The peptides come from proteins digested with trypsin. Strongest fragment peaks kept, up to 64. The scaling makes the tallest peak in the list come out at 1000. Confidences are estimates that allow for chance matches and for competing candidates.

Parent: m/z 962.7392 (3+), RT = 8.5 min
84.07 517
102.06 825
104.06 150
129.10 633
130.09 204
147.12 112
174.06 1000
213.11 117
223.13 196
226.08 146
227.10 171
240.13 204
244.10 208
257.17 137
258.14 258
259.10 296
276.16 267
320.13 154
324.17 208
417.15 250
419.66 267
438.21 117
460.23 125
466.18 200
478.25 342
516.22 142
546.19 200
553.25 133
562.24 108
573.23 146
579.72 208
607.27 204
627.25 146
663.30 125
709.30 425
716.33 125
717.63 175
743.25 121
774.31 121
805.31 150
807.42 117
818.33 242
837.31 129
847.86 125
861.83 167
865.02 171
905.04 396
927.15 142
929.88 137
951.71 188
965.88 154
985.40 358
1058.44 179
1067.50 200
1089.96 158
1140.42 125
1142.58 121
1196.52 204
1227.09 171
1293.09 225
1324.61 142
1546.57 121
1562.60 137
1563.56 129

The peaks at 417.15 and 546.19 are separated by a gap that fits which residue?
Gap 129.04: glutamate (E), residue mass 129.04.

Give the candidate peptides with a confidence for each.
  (+42.01)-MENEKNEEEEEEKEETTEETTEK, probability 90%

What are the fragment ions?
[(102.06, "imm. E"), (104.06, "imm. M"), (129.10, "y1-H2O"), (130.09, "y1-NH3"), (147.12, "y1"), (174.06, "b1"), (258.14, "y2-H2O"), (276.16, "y2"), (417.15, "b3"), (460.23, "y4-H2O"), (478.25, "y4"), (546.19, "b4"), (579.72, "b9-NH3²⁺"), (607.27, "y5"), (837.31, "b13-NH3²⁺"), (847.86, "y14-NH3²⁺"), (965.88, "b15-H2O²⁺"), (985.40, "y16²⁺"), (1067.50, "y9"), (1140.42, "b18²⁺"), (1196.52, "y10"), (1324.61, "y11"), (1562.60, "b12")]